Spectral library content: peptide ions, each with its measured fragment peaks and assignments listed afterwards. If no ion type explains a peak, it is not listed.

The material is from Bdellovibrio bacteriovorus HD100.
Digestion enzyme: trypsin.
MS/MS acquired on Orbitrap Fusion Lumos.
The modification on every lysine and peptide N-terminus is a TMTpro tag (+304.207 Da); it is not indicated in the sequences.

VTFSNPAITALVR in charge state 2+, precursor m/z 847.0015
    175.12=24 "y1"
    274.19=4 "y2"
    305.21=21 "cleaved tag"
    370.24=6 "y3-NH3"
    376.29=37 "a1"
    385.24=3 "TALV internal"
    404.28=70 "b1"
    454.27=5 "PAITA internal"
    458.31=8 "y4"
    487.32=5 "b2-H2O"
    505.33=28 "b2"
    559.35=11 "y5"
    624.40=8 "a3"
    652.40=11 "b3"
    739.43=13 "b4"
    743.48=5 "y7"
    835.46=7 "b5-H2O"
    837.99=20 "parent-H2O^2"
    840.53=45 "y8"
    853.47=48 "b5"
    937.55=6 "y9-NH3"
    954.57=16 "y9"
    1021.56=17 "b7"
    1041.61=36 "y10"
    1134.65=8 "b8"
    1188.67=25 "y11"
    1271.71=5 "y12-H2O"
    1289.72=100 "y12"
    1419.81=7 "b11"
Conf.: confident, 99%